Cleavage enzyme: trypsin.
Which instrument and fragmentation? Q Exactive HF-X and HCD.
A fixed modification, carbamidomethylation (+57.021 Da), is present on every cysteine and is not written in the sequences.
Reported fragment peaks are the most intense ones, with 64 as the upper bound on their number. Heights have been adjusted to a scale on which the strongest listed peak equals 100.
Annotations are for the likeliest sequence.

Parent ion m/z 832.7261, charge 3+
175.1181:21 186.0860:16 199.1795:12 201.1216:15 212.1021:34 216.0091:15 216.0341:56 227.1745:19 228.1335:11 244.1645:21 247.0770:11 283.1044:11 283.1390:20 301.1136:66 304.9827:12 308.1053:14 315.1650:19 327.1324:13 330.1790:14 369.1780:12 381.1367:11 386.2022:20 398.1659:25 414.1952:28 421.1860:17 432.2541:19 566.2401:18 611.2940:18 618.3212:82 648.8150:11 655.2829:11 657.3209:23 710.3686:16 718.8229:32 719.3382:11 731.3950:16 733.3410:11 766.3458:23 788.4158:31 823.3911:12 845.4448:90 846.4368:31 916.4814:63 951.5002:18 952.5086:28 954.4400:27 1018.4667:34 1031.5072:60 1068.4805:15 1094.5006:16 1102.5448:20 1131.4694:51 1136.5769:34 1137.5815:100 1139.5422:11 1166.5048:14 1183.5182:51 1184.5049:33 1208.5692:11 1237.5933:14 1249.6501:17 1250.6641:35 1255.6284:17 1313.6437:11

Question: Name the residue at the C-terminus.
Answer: Arginine [R].

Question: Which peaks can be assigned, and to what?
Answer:
y1: 175.1181
int AGG: 186.0860
int GGL: 228.1335
b2: 247.0770
int PNA: 283.1390
int NAD: 301.1136
y8-NH3^2: 386.2022
int DPNA: 398.1659
b7^2: 421.1860
y4: 432.2541
y6: 618.3212
y14-NH3^2: 648.8150
b6: 655.2829
y14^2: 657.3209
y7: 731.3950
b13^2: 733.3410
y8: 788.4158
y9: 845.4448
y10: 916.4814
b8: 954.4400
y11: 1031.5072
b9: 1068.4805
y12: 1102.5448
b10-NH3: 1166.5048
b10: 1183.5182
y14: 1313.6437

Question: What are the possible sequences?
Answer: MDLAHSWLNDPNADAGGLGESAVR (99%)

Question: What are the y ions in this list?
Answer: y1, y4, y6, y7, y8, y9, y10, y11, y12 and y14.

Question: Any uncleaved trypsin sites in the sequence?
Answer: None.

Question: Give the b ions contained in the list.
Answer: b2, b6, b7, b8, b9, b10 and b13.